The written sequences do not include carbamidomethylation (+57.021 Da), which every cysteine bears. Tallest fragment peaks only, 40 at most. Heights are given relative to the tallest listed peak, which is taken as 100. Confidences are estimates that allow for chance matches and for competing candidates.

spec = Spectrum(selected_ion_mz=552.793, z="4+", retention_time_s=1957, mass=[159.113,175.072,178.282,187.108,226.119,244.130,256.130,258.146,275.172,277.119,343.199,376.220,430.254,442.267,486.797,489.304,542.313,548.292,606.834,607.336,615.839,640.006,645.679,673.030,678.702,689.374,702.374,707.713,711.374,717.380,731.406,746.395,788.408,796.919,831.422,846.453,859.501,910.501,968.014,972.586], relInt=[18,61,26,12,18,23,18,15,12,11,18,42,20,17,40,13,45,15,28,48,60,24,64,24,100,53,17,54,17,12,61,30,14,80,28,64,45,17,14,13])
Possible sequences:
  SSVDKVTNFEEIKNQITQK (0.99)
Mods: none | Chemical formula: C95H158N26O34 | Monoisotopic mass: 2207.1434 Da | Cleavages seen: 15 of 18 | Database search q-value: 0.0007 | Measured neutral mass: 2207.143 Da | Order not shown by the fragments: N14-Q15, Q18-K19
Fragment ions: 678.702 -> y17^3; 796.919 -> y13^2; 645.679 -> y16^3; 846.453 -> y14^2; 175.072 -> b2; 731.406 -> y6; 615.839 -> y10^2; 707.713 -> y18^3; 689.374 -> y11^2; 607.336 -> y15^3; 859.501 -> y7; 542.313 -> y9-H2O^2; 376.220 -> y3; 486.797 -> y8^2; 746.395 -> y12^2; 606.834 -> y10-H2O^2; 831.422 -> b8; 244.130 -> internal DK; 430.254 -> y7^2; 343.199 -> internal VDK; 256.130 -> b3-H2O; 159.113 -> internal SV-CO; 910.501 -> y15^2; 442.267 -> internal VDKV; 258.146 -> y2-NH3; 548.292 -> precursor-H2O^4; 968.014 -> y16^2; 788.408 -> y13-NH3^2; 972.586 -> y8; 489.304 -> y4; 717.380 -> b7; 275.172 -> y2; 187.108 -> internal SV; 277.119 -> internal FE

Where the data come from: Recorded for this sample: organism: Bacillus subtilis; material: purified RNA polymerase complex; genotype: RNAP from helD and rpoE (delta) deletion strain; treatment: HelD added; extract: SEC-enriched crosslinked peptides; fraction: SEC fraction 8. Peptides were produced with trypsin as the protease. Measurements were performed with Orbitrap Fusion Lumos as the instrument.